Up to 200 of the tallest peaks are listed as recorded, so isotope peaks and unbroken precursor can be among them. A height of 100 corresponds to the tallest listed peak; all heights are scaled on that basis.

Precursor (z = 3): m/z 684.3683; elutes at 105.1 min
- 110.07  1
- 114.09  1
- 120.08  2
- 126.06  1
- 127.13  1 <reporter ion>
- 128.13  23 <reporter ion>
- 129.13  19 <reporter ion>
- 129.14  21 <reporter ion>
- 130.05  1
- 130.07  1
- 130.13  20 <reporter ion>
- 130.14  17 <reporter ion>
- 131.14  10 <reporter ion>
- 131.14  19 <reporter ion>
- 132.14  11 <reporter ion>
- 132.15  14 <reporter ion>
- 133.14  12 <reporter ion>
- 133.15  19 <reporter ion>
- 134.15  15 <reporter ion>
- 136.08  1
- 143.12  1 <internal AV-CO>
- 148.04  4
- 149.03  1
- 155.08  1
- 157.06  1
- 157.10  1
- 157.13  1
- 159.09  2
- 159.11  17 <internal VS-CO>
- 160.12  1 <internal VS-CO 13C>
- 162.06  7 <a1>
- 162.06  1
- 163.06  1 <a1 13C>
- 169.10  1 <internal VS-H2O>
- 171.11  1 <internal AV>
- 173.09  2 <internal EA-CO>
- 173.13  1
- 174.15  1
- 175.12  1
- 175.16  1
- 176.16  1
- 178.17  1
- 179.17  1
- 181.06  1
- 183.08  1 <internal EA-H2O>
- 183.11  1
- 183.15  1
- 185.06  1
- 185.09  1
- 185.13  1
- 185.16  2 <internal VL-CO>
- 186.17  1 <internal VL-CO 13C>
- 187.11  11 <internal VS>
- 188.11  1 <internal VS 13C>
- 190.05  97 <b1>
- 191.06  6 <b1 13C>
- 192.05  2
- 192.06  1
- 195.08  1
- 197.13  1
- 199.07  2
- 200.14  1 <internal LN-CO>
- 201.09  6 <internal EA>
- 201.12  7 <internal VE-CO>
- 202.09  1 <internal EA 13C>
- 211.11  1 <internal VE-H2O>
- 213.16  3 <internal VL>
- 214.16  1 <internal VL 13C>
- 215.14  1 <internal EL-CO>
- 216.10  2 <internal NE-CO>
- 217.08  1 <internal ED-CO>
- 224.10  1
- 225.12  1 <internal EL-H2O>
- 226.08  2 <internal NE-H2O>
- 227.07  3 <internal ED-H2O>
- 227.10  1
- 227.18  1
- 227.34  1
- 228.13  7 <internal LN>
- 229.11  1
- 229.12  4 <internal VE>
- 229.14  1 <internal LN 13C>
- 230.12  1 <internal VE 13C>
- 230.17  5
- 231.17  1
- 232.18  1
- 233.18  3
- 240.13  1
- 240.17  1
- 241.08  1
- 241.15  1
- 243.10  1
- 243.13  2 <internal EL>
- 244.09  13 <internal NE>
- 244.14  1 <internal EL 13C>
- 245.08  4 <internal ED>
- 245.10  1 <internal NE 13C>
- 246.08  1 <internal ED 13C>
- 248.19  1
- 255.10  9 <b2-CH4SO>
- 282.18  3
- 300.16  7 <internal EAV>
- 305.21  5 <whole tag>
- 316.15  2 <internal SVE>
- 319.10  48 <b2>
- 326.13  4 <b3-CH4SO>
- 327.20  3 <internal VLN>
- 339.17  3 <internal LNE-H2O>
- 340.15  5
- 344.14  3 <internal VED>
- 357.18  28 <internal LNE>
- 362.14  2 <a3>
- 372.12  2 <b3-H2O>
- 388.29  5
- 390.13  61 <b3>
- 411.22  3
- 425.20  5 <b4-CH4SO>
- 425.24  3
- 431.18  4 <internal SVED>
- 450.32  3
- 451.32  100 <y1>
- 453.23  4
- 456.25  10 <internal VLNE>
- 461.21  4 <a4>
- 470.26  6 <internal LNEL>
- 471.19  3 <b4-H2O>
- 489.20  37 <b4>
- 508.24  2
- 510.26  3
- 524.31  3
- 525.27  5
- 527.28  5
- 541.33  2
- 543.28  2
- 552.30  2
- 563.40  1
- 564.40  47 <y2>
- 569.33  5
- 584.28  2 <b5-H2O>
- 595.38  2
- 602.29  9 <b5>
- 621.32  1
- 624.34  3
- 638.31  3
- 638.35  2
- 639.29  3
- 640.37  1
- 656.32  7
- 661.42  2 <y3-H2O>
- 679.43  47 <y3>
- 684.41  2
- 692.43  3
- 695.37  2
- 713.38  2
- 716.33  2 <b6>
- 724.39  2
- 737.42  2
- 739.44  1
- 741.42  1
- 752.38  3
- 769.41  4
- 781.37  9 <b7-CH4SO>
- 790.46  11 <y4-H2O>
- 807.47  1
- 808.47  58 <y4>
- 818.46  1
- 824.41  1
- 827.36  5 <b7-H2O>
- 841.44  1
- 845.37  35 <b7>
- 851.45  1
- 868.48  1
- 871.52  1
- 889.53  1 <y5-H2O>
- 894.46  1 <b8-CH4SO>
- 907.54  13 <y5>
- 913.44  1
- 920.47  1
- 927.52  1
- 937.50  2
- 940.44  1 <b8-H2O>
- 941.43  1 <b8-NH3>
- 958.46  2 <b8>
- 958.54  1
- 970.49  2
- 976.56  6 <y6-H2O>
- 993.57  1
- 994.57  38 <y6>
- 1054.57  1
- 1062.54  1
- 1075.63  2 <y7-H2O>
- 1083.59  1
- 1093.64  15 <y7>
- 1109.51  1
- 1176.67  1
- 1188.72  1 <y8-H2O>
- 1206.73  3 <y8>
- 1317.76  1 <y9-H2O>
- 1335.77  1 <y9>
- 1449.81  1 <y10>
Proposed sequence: [Acetyl]-M[Oxidation]EAVLNELVSVEDLK[TMTpro]
How sure: 0.99
Alternatives: none in contention
Modifications: acetylation on the N-terminus, oxidation on M1 and a TMTpro tag on K15
Backbone bonds with an ion: 14 of 14
From protein: Mitochondrial fission 1 protein (Fis1, P84817)
Precursor neutral mass: 2050.083 Da
Order not shown by the fragments: none

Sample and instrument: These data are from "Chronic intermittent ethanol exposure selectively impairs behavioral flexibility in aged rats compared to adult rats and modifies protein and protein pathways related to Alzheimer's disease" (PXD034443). The sample is from Rattus norvegicus. Protein cleavage by trypsin. Source instrument: Q Exactive HF.